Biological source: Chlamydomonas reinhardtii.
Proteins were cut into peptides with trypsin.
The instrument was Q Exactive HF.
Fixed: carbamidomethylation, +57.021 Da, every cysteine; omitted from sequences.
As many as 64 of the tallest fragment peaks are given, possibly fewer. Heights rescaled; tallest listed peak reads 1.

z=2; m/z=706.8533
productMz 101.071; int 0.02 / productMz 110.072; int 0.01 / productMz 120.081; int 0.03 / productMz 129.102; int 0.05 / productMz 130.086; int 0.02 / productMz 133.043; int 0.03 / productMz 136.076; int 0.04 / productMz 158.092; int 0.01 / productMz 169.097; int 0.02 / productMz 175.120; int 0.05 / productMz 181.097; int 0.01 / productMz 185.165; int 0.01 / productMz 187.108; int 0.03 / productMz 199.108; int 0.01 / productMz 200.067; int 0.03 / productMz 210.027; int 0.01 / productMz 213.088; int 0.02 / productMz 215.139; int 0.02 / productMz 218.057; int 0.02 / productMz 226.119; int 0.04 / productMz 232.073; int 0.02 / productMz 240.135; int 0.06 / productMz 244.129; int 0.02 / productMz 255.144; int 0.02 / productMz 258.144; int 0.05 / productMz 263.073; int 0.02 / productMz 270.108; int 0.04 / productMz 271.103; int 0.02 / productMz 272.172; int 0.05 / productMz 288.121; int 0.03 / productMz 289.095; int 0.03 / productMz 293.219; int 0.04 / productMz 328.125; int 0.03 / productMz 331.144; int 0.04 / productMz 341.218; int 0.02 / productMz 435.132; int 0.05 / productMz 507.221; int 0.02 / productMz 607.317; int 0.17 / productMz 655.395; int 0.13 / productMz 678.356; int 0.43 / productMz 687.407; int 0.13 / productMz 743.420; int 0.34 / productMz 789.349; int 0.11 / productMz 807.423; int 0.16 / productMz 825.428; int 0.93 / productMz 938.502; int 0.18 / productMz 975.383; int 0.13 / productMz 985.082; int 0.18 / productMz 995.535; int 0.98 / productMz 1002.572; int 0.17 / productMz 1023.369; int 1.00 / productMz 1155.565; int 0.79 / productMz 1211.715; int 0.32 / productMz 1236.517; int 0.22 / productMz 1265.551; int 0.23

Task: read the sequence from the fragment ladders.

The precursor appears at m/z 706.8533 with charge 2+; its neutral mass is 1411.692 Da.

y fragments, read from the C-terminus, starting with one water and one proton (19.018):
y1 175.120: +156.102 = R
y2 272.172: +97.052 = P
y ion 607.317: +335.145 = a gap, left open
y ion 678.356: +71.039 = A
y ion 825.428: +147.072 = F
y ion 938.502: +113.074 = L/I
y ion 995.535: +57.033 = G
y ion 1155.565: +160.030 = C(+57.02)
From the final y ion to the full peptide (MH+): 257.13 = a gap that could be A + W, or E + K, or R + T

The b ladder begins at 1.007 (a proton) and is read from the N-terminus:
b2 187.108: +186.101 = a gap that could be S + V
b3 258.144: +71.036 = A

So far the sequence reads <186.101>ACGLFA<335.145>PR, with masses in place of the unread parts. L = Leu or Ile.

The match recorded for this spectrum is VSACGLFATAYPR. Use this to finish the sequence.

VS accounts for the 186.101 gap (calc. 186.100).
TAY accounts for the 335.145 gap (calc. 335.148).
The whole peptide comes to 1411.692 Da, against 1411.692 measured.

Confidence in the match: 99%
Interpreted peaks: 995.54 (y9), 825.43 (y7), 1155.57 (y10), 678.36 (y6), 938.50 (y8), 607.32 (y5), 807.42 (y7-H2O), 240.14 (b3-H2O), 258.14 (b3), 175.12 (y1), 272.17 (y2), 136.08 (immonium Y), 226.12 (internal-ATA-H2O), 331.14 (internal-CGL), 289.10 (internal-ACG), 133.04 (immonium C(cam)), 120.08 (immonium F), 187.11 (b2), 244.13 (internal-ATA), 255.14 (y2-NH3), 169.10 (b2-H2O), 232.07 (internal-AC), 158.09 (y1-NH3)